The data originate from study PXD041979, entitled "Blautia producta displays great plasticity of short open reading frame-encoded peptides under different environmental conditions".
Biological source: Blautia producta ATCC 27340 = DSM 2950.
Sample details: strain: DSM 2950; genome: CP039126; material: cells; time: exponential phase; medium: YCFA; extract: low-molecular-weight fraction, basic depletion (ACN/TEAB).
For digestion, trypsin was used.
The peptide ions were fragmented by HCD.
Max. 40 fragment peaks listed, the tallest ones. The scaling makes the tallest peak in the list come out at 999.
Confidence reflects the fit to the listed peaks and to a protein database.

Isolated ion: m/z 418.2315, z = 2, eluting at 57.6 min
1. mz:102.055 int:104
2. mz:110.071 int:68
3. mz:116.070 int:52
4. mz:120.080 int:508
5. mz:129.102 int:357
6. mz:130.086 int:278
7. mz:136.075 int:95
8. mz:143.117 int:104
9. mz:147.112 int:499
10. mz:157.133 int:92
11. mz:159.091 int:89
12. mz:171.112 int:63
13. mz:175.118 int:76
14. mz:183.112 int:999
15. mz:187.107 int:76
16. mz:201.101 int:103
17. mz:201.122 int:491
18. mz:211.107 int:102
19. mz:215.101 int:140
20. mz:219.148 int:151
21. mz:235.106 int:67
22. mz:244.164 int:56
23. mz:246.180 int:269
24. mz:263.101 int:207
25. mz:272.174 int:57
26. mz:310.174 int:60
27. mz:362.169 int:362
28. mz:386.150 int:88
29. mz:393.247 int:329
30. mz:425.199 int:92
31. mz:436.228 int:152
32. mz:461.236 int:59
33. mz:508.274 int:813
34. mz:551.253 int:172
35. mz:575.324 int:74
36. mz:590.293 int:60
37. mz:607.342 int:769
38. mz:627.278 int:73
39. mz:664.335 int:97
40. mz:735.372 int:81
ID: EVVDFVK
Reliability: near certain
Calculated monoisotopic mass: 834.4487 Da
Explained intensity: 67%
Cleavages seen: 5 of 6
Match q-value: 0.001
Protein: M20 family metallopeptidase (GXM18_16055, A0ABX6JDM5)
Protein positions: 38-44
Observed mass: 834.448 Da
What each peak is:
* 147.11 = y1 +K
* 246.18 = y2 +V
* 393.25 = y3 +F
* 508.27 = y4 +D
* 607.34 = y5 +V
* 129.10 = y1-H2O
* 130.09 = y1-NH3
* 211.11 = b2-H2O
* 310.17 = b3-H2O
* 425.20 = b4-H2O
* 102.06 = a1
* 201.12 = a2
* 187.11 = VD-CO internal
* 215.10 = VD internal
* 235.11 = DF-CO internal
* 263.10 = DF internal
* 362.17 = VDF internal
* 461.24 = VVDF internal
* 120.08 = F immonium